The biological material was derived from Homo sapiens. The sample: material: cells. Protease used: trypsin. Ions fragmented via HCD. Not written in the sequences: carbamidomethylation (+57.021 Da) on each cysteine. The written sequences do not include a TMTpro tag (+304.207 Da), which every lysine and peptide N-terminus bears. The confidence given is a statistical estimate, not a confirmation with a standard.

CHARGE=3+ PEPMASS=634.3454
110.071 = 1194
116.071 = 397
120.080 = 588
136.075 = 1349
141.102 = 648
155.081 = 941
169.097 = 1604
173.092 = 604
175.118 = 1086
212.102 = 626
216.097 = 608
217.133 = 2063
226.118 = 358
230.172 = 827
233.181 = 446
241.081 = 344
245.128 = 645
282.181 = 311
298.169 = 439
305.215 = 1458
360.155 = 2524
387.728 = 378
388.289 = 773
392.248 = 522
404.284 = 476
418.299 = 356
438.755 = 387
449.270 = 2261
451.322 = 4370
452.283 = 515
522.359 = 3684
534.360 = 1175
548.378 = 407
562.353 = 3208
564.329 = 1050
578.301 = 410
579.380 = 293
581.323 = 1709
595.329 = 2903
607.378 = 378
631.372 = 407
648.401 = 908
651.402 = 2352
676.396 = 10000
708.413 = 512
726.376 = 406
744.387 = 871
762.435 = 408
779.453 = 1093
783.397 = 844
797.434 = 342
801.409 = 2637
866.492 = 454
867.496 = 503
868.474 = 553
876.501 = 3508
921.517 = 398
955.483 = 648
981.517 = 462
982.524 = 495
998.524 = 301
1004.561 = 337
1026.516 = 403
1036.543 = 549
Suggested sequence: SGINPFDSQEAK, 0.99
PTMs: only the fixed ones; Elemental formula: C71[13C]14H135N17[15N]4O27; Precursor error: -2.3 ppm; Share of listed intensity explained: 55%; Cleavages seen: 10 of 11; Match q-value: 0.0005; Taxon: Homo sapiens; Order taken from the database: P5-F6
Annotation:
mz,ion
120.080,imm. F
212.102,internal NP
216.097,internal SQ
217.133,internal PF-CO
245.128,internal PF
305.215,whole tag
360.155,internal PFD
392.248,b1
449.270,b2
451.322,y1
522.359,y2
534.360,a3
562.353,b3
648.401,a4
651.402,y3
676.396,b4
762.435,y4-NH3
779.453,y4
866.492,y5
867.496,y5 13C
981.517,y6
982.524,y6 13C